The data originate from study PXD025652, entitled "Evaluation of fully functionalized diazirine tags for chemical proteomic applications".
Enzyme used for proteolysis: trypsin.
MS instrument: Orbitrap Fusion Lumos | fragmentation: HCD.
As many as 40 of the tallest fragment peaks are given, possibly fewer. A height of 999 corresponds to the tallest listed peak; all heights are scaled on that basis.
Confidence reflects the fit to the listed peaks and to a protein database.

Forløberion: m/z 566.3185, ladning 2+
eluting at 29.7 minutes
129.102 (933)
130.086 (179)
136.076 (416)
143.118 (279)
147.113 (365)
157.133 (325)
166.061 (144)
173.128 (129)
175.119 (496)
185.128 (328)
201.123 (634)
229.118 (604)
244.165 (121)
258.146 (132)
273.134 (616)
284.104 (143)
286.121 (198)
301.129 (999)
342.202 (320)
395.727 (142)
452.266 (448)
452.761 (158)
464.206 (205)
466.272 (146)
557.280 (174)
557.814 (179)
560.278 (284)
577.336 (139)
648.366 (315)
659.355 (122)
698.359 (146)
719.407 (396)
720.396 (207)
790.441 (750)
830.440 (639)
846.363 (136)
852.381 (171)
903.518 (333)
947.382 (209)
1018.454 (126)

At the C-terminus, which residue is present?
Lysine, i.e. K.

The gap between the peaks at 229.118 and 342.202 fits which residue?
Observed 113.084, residue mass 113.084, matched to leucine or isoleucine (L/I).

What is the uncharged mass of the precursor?
It comes to 1130.622 Da, via (m/z − 1.00728) × 2.

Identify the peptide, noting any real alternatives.
DLLAAAKTGSGK 99%

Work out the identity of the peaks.
y1-H2O at 129.102, y1-NH3 at 130.086, y1 at 147.113, a2 at 201.123, b2 at 229.118, b3 at 342.202, y9++ at 395.727, y10++ at 452.266, p-NH3++ at 557.814, y6 at 577.336, y7 at 648.366, y8 at 719.407, y9 at 790.441, y10 at 903.518

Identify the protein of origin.
ATP-dependent RNA helicase DDX18 (DDX18, Q9NVP1), residues 218 to 229.

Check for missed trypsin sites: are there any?
1 skipped, after K7.

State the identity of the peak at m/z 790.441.
At m/z 790.441: y9, corresponding to the last 9 residues (AAAKTGSGK), charge 1+.